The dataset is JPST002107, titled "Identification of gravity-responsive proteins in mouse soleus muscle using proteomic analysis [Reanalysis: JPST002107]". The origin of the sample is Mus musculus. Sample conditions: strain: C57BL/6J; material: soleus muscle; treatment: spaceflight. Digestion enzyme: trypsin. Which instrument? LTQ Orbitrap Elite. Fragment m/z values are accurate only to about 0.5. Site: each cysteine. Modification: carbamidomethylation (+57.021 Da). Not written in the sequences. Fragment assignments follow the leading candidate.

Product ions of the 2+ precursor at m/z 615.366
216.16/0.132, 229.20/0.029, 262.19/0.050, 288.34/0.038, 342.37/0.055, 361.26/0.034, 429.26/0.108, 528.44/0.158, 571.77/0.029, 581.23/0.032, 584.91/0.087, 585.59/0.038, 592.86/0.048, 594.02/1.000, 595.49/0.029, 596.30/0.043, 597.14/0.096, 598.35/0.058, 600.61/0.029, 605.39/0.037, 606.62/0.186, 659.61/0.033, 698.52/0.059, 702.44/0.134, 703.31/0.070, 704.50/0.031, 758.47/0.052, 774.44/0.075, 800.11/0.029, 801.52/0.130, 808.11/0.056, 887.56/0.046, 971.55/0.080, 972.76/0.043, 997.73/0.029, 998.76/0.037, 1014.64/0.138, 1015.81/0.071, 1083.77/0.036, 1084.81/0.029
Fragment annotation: b2 at 216.16, y2 at 262.19, y3 at 361.26, b5 at 429.26, b6 at 528.44, p-H2O²⁺ at 606.62, b8 at 698.52, y6 at 702.44, y6 iso1 at 703.31, y7 at 801.52, y10 at 1014.64, y10 iso1 at 1015.81, b11 at 1083.77, b11 iso1 at 1084.81
Top hit: SKGGVVGIK(+43.01)VDK (confidence 90%)
Formula: C53H96N16O17
Theoretical neutral mass: 1228.7139 Da
Explained intensity: 38%
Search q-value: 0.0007
Neutral mass: 1228.717 Da